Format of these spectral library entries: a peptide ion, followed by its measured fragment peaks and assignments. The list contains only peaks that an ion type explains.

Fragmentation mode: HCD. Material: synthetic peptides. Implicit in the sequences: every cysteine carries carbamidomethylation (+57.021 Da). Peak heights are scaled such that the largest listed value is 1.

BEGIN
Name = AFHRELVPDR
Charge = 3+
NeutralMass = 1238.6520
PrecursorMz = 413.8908
m/e	Height	label
110.071	0.14	immonium H
120.081	0.61	immonium F
158.092	0.06	y1-17
175.119	1.00	y1
191.118	0.41	a2
194.103	0.15	y3^2+
213.087	0.08	PD internal
219.114	0.05	b2
273.121	0.05	y2-17
290.146	0.13	y2
294.168	0.05	HR internal
321.161	0.21	b5^2+
341.189	0.08	y8^3+
370.171	0.12	y3-17
377.703	0.20	b6^2+
387.198	0.98	y3
423.210	0.06	HRE internal
442.751	0.17	y7^2+
486.268	0.10	y4
502.770	0.11	y8-17^2+
511.280	0.79	y8^2+
536.294	0.11	HREL internal
584.814	0.29	y9^2+
599.355	0.07	y5
641.317	0.18	b5
710.382	0.05	y6-18
726.405	0.14	a6
728.395	0.10	y6
754.401	0.16	b6
END
Match confidence: confident, 99%

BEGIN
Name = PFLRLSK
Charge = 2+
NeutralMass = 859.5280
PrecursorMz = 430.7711
m/e	Height	label
120.081	0.11	immonium F
129.102	0.30	y1-18
130.086	0.11	y1-17
147.113	0.21	y1
201.123	0.04	LS internal
217.133	0.60	a2
234.143	0.08	y2
245.129	0.25	b2
314.204	0.03	b5^2+
347.232	0.03	y3
357.720	0.11	b6^2+
358.213	0.04	b3
373.732	0.06	y6-17^2+
382.246	0.10	y6^2+
421.767	0.31	parent-18^2+
422.259	0.18	parent-17^2+
485.314	0.04	y4-18
503.330	0.12	y4
514.314	0.05	b4
598.402	0.09	y5-18
616.413	0.91	y5
627.398	0.06	b5
686.432	0.03	a6
696.414	0.04	b6-18
714.427	0.21	b6
745.477	0.09	y6-18
746.461	0.07	y6-17
763.484	1.00	y6
END
Match confidence: confident, 99%

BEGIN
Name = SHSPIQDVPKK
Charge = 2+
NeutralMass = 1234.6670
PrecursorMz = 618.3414
m/e	Height	label
101.071	0.02	immonium Q
110.071	0.06	immonium H
129.102	0.24	y1-18
130.087	0.06	y1-17
147.113	0.09	y1
183.149	0.03	PI-28 internal
185.091	0.03	SP internal
197.104	0.11	a2
207.088	0.05	b2-18
211.144	0.03	PI internal
225.098	1.00	b2
226.155	0.31	PK internal
244.093	0.04	QD internal
275.207	0.05	y2
294.119	0.09	b3-18
298.178	0.02	SPI internal
312.130	0.30	b3
339.203	0.07	PIQ internal
343.162	0.05	QDV internal
354.248	0.03	y3-18
372.260	0.36	y3
454.229	0.22	PIQD internal
471.330	0.11	y4
522.263	0.02	b5
553.300	0.08	PIQDV internal
714.416	0.03	y6
747.349	0.04	b7-18
765.356	0.08	b7
827.499	0.03	y7
836.425	0.02	a8
846.418	0.04	b8-18
864.424	0.04	b8
924.549	0.24	y8
993.577	0.03	y9-18
1011.580	0.22	y9
END
Match confidence: confident, 99%

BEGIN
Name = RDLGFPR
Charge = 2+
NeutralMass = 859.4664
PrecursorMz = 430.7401
m/e	Height	label
112.087	0.04	immonium R-17
120.081	0.04	immonium F
129.113	0.01	a1
157.108	0.04	y1-18
158.092	0.03	y1-17
175.119	0.16	y1
255.111	0.02	b2-17
255.145	0.27	y2-17
272.135	0.13	b2
272.171	0.06	y2
385.219	0.02	b3
402.212	0.02	y3-17
419.238	0.01	y3
421.737	0.07	parent-18^2+
422.228	1.00	parent-17^2+
425.216	0.01	b4-17
442.241	0.06	b4
476.262	0.05	y4
561.314	0.10	a5
572.286	0.04	b5-17
589.316	0.39	b5
669.341	0.02	b6-17
686.362	0.08	b6
704.372	0.20	y6
END
Match confidence: confident, 99%